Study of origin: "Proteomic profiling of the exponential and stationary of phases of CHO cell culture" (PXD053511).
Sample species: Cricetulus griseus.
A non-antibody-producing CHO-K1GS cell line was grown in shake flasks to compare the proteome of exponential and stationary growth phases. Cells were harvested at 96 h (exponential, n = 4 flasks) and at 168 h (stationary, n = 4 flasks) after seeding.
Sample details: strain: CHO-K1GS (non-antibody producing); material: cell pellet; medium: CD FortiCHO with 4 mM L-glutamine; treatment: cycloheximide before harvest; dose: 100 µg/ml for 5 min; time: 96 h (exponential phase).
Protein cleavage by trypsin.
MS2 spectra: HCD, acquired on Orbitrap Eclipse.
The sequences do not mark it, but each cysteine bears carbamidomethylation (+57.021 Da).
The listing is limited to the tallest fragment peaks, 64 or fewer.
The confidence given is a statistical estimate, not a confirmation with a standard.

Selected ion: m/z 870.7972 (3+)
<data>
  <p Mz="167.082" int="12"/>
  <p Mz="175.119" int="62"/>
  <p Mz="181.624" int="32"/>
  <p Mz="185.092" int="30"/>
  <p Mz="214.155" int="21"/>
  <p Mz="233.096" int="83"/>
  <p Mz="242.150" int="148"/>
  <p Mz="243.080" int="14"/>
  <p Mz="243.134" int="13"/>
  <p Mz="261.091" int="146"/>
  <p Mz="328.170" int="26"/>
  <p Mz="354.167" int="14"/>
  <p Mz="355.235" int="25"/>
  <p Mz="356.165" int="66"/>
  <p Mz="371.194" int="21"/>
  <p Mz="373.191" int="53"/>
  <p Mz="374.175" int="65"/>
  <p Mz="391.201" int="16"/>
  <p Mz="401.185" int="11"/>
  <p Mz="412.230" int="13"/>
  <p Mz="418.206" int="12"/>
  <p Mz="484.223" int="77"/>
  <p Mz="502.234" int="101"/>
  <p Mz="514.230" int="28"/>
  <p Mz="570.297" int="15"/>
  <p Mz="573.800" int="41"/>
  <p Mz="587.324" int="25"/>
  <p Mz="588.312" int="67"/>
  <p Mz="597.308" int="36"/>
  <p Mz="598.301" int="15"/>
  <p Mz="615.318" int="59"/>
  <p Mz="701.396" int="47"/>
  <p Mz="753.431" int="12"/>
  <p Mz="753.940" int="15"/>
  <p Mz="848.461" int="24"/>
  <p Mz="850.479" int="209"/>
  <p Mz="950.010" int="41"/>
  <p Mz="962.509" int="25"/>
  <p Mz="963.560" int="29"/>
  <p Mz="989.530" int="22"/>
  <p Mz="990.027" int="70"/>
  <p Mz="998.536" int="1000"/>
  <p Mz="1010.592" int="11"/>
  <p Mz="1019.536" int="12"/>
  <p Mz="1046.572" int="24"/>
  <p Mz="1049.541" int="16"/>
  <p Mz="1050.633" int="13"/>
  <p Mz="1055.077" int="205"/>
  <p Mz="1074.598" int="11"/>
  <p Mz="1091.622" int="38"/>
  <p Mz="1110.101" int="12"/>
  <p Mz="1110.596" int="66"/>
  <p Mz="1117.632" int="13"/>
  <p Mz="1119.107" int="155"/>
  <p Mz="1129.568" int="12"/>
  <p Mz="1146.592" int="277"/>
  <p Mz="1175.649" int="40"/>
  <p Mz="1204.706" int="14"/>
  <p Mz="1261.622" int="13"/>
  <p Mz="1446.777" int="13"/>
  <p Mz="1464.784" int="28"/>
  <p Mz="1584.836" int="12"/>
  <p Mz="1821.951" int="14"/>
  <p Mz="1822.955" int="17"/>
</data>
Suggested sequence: EMIQLPGTRPILDPSNFLGLQDR (confidence 0.99)
Elemental formula: C115H188N32O35S; Error: +2.4 ppm; Intensity explained: 85%; Bond coverage: 15 of 22; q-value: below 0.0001; Protein match: NADPH:adrenodoxin oxidoreductase, mitochondrial (Fdxr, A0A8C2LAK7); Taxon: Cricetulus griseus; Measured neutral mass: 2609.370 Da; Order not fixed by the main ion series: E1-M2, G7-R9, P10-L12, G19-L20, Q21-D22
Peak assignments:
167.082	internal PS-H2O
175.119	y1
185.092	internal PS
214.155	internal IQ-CO
233.096	a2
242.150	internal IQ
243.080	b2-H2O
261.091	b2
355.235	internal IQL
356.165	b3-H2O
373.191	internal MIQ
374.175	b3
412.230	internal PGTR
418.206	y3
484.223	b4-H2O
502.234	b4
570.297	y5-H2O
573.800	y10^2
587.324	a5
588.312	y5
597.308	b5-H2O
615.318	b5
701.396	y6
848.461	y7
950.010	y17^2
962.509	y8
989.530	y18-H2O^2
990.027	y18-NH3^2
998.536	y18^2
1046.572	y19-NH3^2
1049.541	y9
1055.077	y19^2
1110.101	y20-H2O^2
1110.596	y20-NH3^2
1119.107	y20^2
1129.568	y10-NH3
1146.592	y10
1175.649	y21^2
1261.622	y11
1446.777	b13-H2O
1464.784	b13
1584.836	y14